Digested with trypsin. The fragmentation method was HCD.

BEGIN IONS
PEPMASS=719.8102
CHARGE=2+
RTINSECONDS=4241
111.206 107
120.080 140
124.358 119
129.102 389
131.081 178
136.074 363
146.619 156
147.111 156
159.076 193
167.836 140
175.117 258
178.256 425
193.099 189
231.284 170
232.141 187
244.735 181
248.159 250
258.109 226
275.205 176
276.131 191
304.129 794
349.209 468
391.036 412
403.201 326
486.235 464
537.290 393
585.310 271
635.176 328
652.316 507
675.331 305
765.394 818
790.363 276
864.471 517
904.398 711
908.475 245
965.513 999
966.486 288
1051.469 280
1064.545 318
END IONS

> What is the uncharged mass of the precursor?
1437.606 Da [(m/z − 1.00728) × 2].

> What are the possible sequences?
ASDNFNDYYTTK - very strong, 99%

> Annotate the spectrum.
120.08 imm. F, 129.10 y1-H2O, 131.08 a2, 136.07 imm. Y, 147.11 y1, 159.08 b2, 248.16 y2, 349.21 y3, 675.33 y5, 790.36 y6, 904.40 y7, 1051.47 y8

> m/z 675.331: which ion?
Ion: y5. m/z: 675.331. Corresponds to the last 5 residues (YYTTK), charge 1+.

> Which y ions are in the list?
y1, y2, y3, y5, y6, y7 and y8.